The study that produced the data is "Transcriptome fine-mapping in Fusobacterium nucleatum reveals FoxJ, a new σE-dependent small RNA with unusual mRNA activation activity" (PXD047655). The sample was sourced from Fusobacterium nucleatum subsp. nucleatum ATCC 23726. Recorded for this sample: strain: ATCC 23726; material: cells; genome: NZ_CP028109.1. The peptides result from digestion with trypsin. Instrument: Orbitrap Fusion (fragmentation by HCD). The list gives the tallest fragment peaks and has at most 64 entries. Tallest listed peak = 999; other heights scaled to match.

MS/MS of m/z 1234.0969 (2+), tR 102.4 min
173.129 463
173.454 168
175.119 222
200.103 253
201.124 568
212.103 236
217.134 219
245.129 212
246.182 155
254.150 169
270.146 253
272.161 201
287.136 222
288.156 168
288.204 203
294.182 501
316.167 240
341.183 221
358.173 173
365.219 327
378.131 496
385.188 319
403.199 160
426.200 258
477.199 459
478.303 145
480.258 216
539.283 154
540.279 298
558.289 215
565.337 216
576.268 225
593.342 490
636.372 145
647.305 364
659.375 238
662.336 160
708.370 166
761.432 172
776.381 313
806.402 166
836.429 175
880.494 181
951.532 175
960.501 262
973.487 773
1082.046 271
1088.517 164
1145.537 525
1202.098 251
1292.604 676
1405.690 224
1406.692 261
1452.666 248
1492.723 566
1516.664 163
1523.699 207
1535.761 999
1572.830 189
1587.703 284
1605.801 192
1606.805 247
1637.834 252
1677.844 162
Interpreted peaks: 294.182 -> y2; 365.219 -> y3; 478.303 -> y4; 565.337 -> y5; 636.372 -> y6; 880.494 -> y8; 951.532 -> y9; 212.103 -> b2; 426.200 -> b4; 539.283 -> b5; 1516.664 -> b13; 1587.703 -> b14; 1452.666 -> b13-64; 1523.699 -> b14-64; 1202.098 -> p-64^2
Rank 1: NPDVLIDREM[Oxidation]SDDAPFASLAFK
Chance of being right: 90%
Also possible: none close
Formula: C108H167N27O37S; Mass error: +2.3 ppm; Explained intensity: 19%; Cleavages seen: 10 of 21; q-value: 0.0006; Protein: Elongation factor G (fusA, D5RDY1); Position in protein: 296-317; Taxon: Fusobacterium nucleatum; Neutral mass: 2466.179 Da; Residues whose order the peaks leave open: N1-P2, D3-V4, I6-D13, P15-F16, F21-K22